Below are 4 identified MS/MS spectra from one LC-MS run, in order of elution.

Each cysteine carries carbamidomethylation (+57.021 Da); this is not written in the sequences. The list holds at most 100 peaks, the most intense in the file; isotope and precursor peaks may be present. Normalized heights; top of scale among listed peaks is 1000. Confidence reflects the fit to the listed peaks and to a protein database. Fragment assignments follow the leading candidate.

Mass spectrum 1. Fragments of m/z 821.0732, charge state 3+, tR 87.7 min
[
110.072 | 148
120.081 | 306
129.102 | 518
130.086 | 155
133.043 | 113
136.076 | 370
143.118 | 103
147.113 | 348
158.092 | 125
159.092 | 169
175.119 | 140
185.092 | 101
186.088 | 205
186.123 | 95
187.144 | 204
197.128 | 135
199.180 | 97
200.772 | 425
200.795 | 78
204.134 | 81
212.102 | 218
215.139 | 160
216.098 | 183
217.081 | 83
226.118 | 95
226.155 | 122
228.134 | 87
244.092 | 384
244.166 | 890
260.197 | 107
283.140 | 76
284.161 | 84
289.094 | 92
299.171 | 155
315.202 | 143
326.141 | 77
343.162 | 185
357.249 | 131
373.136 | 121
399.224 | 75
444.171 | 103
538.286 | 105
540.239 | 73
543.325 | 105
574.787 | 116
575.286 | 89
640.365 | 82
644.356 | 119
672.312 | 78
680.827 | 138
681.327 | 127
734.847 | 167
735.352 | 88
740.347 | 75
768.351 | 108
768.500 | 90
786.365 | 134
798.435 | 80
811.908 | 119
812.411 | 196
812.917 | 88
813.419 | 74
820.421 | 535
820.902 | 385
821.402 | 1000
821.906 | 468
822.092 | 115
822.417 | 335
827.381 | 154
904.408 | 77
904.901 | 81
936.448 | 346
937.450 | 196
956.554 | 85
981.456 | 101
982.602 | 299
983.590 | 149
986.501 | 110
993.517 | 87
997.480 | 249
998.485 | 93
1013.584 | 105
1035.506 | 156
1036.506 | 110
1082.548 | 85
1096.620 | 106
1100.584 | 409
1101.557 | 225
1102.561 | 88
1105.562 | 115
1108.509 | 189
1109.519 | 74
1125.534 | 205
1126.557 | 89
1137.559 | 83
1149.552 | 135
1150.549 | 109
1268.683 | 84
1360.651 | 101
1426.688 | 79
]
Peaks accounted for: 147.113 -> y1 +K; 244.166 -> y2 +P; 357.249 -> y3 +L; 543.325 -> y4 +W; 936.448 -> y7 +DYD; 1035.506 -> y8 +V; 1149.552 -> y9 +N; 1360.651 -> y11 +PN; 680.827 -> y11++; 315.202 -> b3 +KSV; 640.365 -> b6 +PVE; 798.435 -> b8 +TG; 986.501 -> b10 +TS; 129.102 -> y1-H2O; 130.086 -> y1-NH3; 226.155 -> y2-H2O; 672.312 -> y11-NH3++; 1082.548 -> b11-H2O; 284.161 -> SVP internal; 540.239 -> PNNVD internal; 136.076 -> imm(Y); 159.092 -> imm(W); 681.327 -> y11++ iso1; 937.450 -> y7 iso1; 1036.506 -> y8 iso1; 1150.549 -> y9 iso1
Candidate: KSVPVETGTSNPNNVDYDWLPK isolated at M+1
Reliability: strong
Calculated mass: 2459.1969 Da; From protein: Translocon-associated protein subunit alpha (GEV33_009612, A0A8J6HEB3); Species: Tenebrio molitor; Observed mass: 2460.198 Da (M+1 peak); Residues the ladder does not order: K1-V3, P4-E6, T7-G8, T9-S10, P12-N13, D16-D18

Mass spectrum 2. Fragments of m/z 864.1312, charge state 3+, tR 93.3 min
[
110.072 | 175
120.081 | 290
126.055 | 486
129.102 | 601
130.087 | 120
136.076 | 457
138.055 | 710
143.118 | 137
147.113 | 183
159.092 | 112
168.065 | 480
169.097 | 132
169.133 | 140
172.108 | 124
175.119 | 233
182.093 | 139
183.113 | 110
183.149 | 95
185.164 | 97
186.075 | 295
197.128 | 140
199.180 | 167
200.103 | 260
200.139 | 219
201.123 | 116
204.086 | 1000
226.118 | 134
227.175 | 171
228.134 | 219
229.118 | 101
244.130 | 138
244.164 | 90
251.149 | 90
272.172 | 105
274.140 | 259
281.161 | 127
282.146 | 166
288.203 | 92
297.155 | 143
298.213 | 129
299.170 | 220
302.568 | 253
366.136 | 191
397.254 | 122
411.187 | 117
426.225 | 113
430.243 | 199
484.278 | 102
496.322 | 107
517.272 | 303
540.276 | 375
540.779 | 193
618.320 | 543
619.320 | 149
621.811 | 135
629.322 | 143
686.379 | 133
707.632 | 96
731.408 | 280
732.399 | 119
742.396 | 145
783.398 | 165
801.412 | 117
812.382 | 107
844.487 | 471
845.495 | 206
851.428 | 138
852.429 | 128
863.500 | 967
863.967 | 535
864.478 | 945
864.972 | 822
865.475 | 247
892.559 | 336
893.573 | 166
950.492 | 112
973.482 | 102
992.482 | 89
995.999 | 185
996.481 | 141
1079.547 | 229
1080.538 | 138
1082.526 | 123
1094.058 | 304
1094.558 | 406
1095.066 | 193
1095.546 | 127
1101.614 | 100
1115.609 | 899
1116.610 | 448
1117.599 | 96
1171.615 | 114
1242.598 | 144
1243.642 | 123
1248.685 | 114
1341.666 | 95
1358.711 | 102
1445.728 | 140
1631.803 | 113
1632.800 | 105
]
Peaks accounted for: 147.113 -> y1 +K; 397.254 -> y3 +HI; 496.322 -> y4 +V; 892.559 -> y8; 1248.685 -> y11 +NNQ; 851.428 -> b7; 426.225 -> b7++; 950.492 -> b8 +V; 1079.547 -> b9 +E; 540.276 -> b9++; 1242.598 -> b10 +Y; 621.811 -> b10++; 1341.666 -> b11 +V; 129.102 -> y1-H2O; 130.087 -> y1-NH3; 110.072 -> imm(H); 136.076 -> imm(Y); 540.779 -> b9++ iso1; 852.429 -> b7 iso1
Candidate: IRHDDTLVEYVNNQPLSVVHIK isolated at M+1
Reliability: strong
Calculated mass: 2588.3711 Da; Observed mass: 2589.372 Da (M+1 peak); Residues the ladder does not order: I1-L7, N12-Q14, P15-V18, H20-I21

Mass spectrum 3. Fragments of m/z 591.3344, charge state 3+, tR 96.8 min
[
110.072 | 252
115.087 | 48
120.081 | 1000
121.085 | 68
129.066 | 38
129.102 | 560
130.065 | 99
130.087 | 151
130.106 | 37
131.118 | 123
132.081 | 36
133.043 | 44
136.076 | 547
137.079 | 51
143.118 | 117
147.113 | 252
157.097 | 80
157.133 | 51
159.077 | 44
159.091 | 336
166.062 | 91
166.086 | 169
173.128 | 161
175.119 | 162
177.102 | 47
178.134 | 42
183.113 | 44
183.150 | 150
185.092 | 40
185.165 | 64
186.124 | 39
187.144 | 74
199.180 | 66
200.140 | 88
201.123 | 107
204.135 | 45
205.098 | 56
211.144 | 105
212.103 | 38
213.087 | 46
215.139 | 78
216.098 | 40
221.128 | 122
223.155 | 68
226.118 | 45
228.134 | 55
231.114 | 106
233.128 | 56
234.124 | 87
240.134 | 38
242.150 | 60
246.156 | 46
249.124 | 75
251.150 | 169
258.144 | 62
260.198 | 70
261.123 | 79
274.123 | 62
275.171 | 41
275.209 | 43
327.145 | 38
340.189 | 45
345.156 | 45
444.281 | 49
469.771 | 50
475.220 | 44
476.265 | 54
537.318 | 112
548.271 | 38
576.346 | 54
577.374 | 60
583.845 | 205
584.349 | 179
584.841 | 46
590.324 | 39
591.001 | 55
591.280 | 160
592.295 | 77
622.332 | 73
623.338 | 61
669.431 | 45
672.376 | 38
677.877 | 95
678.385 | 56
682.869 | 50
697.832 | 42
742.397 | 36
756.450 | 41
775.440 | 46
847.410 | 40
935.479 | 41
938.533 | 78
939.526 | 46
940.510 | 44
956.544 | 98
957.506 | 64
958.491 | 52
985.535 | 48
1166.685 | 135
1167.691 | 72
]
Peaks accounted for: 147.113 -> y1 +K; 444.281 -> y4 +PTV; 669.431 -> y6 +PK; 756.450 -> y7 +S; 956.544 -> y9 +EA; 1166.685 -> y11 +PI; 583.845 -> y11++; 205.098 -> b2 +FG; 129.102 -> y1-H2O; 130.087 -> y1-NH3; 938.533 -> y9-H2O; 469.771 -> y9-H2O++; 775.440 -> y14-NH3++; 177.102 -> a2; 591.001 -> precursor+++; 327.145 -> GWT-H2O internal; 340.189 -> PIE internal; 345.156 -> GWT internal; 120.081 -> imm(F); 159.091 -> imm(W); 121.085 -> imm(F) iso1; 130.106 -> y1-H2O iso1; 584.349 -> y11++ iso1; 1167.691 -> y11 iso1
Candidate: FGWTIPIEASPKPTVK isolated at M+1
Reliability: very strong
Calculated mass: 1769.9716 Da; From protein: non-specific serine/threonine protein kinase (GEV33_009698, A0A8J6LAL0); Species: Tenebrio molitor; Observed mass: 1770.981 Da (M+1 peak); Residues the ladder does not order: F1-G2, W3-I5, P6-I7, E8-A9, P11-K12, P13-V15

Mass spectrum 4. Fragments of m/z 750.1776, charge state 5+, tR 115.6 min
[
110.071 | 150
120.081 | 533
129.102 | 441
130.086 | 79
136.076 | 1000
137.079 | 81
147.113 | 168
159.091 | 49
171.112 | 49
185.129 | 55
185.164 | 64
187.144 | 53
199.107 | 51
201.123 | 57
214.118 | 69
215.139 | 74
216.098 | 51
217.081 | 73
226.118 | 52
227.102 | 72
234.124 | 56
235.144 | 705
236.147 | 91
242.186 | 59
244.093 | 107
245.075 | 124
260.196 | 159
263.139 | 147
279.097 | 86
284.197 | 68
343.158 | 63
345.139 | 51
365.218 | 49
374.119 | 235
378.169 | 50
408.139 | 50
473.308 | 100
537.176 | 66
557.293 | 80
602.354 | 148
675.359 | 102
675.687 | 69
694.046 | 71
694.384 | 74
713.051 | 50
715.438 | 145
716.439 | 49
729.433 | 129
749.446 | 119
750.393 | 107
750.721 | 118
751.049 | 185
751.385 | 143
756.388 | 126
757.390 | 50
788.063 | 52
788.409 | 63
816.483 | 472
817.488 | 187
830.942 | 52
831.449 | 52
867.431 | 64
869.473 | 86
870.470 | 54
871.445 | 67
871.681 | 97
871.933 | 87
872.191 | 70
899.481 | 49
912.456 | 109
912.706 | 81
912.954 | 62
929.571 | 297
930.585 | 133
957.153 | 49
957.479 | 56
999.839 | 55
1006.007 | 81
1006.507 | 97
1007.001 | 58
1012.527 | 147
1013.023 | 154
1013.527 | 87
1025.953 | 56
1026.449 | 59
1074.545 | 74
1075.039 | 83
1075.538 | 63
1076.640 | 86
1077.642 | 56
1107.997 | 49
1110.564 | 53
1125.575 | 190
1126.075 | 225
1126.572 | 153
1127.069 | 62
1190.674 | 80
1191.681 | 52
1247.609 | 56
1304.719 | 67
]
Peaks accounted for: 147.113 -> y1 +K; 260.196 -> y2 +L; 473.308 -> y4 +NV; 602.354 -> y5 +E; 715.438 -> y6 +L; 816.483 -> y7 +T; 929.571 -> y8 +L; 1076.640 -> y9 +F; 1190.674 -> y10 +N; 1304.719 -> y11 +N; 1006.007 -> y18++; 1074.545 -> y19++ +H; 263.139 -> b2 +VY; 378.169 -> b3 +D; 129.102 -> y1-H2O; 130.086 -> y1-NH3; 242.186 -> y2-H2O; 235.144 -> a2; 185.129 -> IA internal; 187.144 -> LT-CO internal; 214.118 -> NV internal; 215.139 -> LT internal; 216.098 -> EN-CO internal; 217.081 -> DE-CO internal; 244.093 -> EN internal; 245.075 -> DE internal; 279.097 -> YD internal; 374.119 -> DEE internal; 408.139 -> YDE internal; 110.071 -> imm(H); 120.081 -> imm(F); 136.076 -> imm(Y); 137.079 -> imm(Y) iso1; 236.147 -> a2 iso1; 716.439 -> y6 iso1; 817.488 -> y7 iso1; 1006.507 -> y18++ iso1; 1007.001 -> y18++ iso2; 1075.039 -> y19++ iso1; 1075.538 -> y19++ iso2; 1077.642 -> y9 iso1; 1191.681 -> y10 iso1
Candidate: VYDEEIKNFFQIAHGGDFSDKNNFLTLENVLK isolated at M+2
Reliability: strong
Calculated mass: 3743.8471 Da; From protein: Apolipophorin (GEV33_014302, A0A8J6LD42); Species: Tenebrio molitor; Observed mass: 3745.852 Da (M+2 peak); Residues the ladder does not order: V1-Y2, E4-A13, G15-K21, N29-V30

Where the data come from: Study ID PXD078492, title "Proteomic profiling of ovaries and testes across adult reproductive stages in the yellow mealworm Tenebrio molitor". The sample comes from Tenebrio molitor. Experimental condition: material: ovary; time: 1 days post-eclosion. Protein cleavage by trypsin. Recorded with HCD fragmentation (instrument: Q Exactive HF).